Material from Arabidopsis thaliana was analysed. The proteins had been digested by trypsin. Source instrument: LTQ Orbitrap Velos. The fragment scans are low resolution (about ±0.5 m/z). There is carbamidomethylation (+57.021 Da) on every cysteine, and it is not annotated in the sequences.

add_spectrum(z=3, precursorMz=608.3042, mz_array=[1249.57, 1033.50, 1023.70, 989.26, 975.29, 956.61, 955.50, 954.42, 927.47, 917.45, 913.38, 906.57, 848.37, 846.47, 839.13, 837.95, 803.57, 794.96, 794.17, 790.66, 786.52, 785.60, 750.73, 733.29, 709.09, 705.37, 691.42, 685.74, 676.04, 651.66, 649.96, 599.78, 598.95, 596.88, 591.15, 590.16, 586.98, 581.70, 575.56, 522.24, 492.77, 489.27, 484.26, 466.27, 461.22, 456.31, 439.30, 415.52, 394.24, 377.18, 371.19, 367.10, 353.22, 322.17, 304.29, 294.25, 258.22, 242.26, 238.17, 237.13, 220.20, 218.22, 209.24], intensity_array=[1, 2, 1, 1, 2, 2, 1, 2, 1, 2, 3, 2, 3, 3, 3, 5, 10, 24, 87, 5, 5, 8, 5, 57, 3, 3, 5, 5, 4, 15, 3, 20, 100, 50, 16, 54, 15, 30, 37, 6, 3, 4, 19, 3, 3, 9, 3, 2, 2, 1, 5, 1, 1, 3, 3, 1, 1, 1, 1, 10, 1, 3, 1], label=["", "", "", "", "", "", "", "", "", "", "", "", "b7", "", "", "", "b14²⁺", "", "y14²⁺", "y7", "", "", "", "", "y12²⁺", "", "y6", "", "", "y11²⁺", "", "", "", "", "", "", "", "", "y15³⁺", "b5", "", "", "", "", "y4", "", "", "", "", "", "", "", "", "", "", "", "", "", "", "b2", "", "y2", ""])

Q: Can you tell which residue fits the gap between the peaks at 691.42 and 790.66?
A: The difference is 99.24, which corresponds to valine (V), residue mass 99.07.

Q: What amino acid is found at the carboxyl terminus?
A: K (lysine).

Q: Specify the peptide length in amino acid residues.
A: Length: 16 residues.

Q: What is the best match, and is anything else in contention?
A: VHGLDYYGKVETNEAK
Estimated confidence: almost certain